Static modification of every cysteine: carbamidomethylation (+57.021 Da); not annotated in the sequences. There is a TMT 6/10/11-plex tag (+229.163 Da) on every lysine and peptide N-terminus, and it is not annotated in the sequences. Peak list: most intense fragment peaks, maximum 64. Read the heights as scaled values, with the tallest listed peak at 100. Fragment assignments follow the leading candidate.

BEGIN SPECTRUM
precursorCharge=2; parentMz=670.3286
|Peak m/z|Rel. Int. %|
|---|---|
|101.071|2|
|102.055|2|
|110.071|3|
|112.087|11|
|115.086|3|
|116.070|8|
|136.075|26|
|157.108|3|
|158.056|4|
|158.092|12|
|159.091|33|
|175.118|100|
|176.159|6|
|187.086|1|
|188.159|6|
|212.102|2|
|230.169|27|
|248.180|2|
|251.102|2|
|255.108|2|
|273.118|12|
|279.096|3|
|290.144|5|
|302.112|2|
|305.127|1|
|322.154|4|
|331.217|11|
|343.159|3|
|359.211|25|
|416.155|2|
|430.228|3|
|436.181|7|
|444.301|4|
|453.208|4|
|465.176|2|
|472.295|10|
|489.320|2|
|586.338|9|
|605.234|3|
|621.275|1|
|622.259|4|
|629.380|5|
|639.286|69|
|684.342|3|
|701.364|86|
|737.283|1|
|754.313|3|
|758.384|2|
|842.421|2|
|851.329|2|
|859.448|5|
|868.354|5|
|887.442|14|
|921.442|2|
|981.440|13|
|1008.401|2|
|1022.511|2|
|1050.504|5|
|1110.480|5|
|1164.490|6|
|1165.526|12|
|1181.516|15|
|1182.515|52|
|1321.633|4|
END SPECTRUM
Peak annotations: 102.055 imm E; 112.087 imm R-NH3; 136.075 imm Y; 157.108 y1-H2O+; 158.092 y1-NH3+; 159.091 imm W; 175.118 y1+; 230.169 tag ion; 251.102 int. YD-CO; 273.118 y2-NH3+; 279.096 int. YD; 290.144 y2+; 302.112 int. DW; 331.217 a1+; 343.159 int. LND; 359.211 b1+; 416.155 int. NDW; 436.181 y3-NH3+; 444.301 a2+; 453.208 y3+; 465.176 int. DWY; 472.295 b2+; 586.338 b3+; 621.275 y4-H2O+; 622.259 y4-NH3+; 639.286 y4+; 684.342 b4-NH3+; 701.364 b4+; 737.283 y5-NH3+; 754.313 y5+; 851.329 y6-NH3+; 859.448 a5+; 868.354 y6+; 887.442 b5+; 981.440 y7+; 1022.511 a6+; 1050.504 b6+; 1165.526 b7+
Sequence: ELNDWYDR
Reliability: near certain
Elemental formula: C57[13C]4H87N14[15N]O19
Calculated mass: 1338.6407 Da
Precursor error: +1.4 ppm
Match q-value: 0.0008
Neutral mass: 1338.643 Da
Residues the ladder does not order: none

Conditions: Sample source (organism): Nematostella vectensis. Sample details: material: decellularized mesoglea (extracellular matrix). The peptides come from proteins digested with trypsin. Analysis was carried out on Q Exactive.